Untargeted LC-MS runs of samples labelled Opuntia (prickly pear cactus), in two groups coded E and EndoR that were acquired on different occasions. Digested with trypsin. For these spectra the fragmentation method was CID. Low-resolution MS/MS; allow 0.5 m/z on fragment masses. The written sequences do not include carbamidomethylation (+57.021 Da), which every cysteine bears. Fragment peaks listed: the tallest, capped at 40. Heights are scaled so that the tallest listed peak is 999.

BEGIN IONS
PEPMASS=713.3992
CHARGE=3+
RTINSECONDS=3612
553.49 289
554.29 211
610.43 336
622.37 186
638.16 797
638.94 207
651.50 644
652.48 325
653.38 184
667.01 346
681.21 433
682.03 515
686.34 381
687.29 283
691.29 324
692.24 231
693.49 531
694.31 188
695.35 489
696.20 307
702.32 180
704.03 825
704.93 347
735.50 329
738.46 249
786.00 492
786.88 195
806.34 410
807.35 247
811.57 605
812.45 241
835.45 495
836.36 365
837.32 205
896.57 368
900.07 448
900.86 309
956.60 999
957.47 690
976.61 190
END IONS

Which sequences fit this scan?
{"LLLEVTGHKDLLDGNPYLK": "confident, 99%"}

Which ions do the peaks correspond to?
691.29 y6, 806.34 y7, 735.50 y13++, 786.00 y14++, 835.45 y15++, 900.07 y16++, 956.60 y17++, 610.43 b11++, 667.01 b12++, 638.16 y11++ or y17+++, 807.35 y7 isotope

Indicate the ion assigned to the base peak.
m/z 956.60 represents y17++, namely the last 17 residues (LEVTGHKDLLDGNPYLK), charge 2+.